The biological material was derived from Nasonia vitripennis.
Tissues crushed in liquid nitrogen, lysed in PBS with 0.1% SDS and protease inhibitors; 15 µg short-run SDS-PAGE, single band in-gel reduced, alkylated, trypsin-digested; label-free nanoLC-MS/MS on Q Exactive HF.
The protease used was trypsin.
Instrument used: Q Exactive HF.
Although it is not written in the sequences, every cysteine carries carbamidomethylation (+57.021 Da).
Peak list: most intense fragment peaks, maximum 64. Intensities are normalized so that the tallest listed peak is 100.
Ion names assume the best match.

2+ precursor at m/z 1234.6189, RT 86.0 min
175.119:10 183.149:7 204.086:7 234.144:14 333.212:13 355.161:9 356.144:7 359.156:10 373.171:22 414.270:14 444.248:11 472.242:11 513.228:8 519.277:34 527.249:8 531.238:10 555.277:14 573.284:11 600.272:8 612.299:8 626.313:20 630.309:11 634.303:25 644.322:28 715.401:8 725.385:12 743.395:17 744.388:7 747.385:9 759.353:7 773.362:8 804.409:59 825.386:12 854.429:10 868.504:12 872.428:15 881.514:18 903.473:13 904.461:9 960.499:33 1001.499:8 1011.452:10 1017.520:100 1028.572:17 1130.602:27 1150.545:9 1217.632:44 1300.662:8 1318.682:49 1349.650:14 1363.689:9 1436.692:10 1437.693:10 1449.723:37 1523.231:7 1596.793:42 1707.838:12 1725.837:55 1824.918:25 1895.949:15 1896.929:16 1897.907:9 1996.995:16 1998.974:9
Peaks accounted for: 234.144 y2+, 333.212 y3+, 355.161 b4-H2O+, 359.156 int(GSDV), 373.171 b4+, 444.248 y4-H2O+, 472.242 b5+, 519.277 y5+, 555.277 b6-H2O+, 573.284 b6+, 626.313 b7-H2O+, 634.303 y6+, 644.322 b7+, 715.401 a8+, 725.385 b8-H2O+, 743.395 b8+, 747.385 y7+, 804.409 y8+, 854.429 b9-H2O+, 872.428 b9+, 903.473 y9+, 960.499 y10+, 1001.499 b10-H2O+, 1017.520 y11+, 1130.602 y12+, 1150.545 b11+, 1217.632 y13+, 1300.662 y14-H2O+, 1318.682 y14+, 1449.723 y15+, 1596.793 y16+, 1707.838 y17-H2O+, 1725.837 y17+, 1824.918 y18+, 1895.949 y19+, 1996.995 y20+
Peptide matches:
1. LGSDVTAVEFMTSIGGVGIDGEVSK (0.99)
Mods: none; Elemental formula: C106H174N26O39S; Theoretical neutral mass: 2467.2152 Da; Error: +3.3 ppm; Bonds covered: 19 of 24; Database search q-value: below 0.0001; From protein: Dihydrolipoyl dehydrogenase (A0A7M7G3F1); Protein positions: 234-258; Organism: Nasonia vitripennis; Precursor neutral mass: 2467.223 Da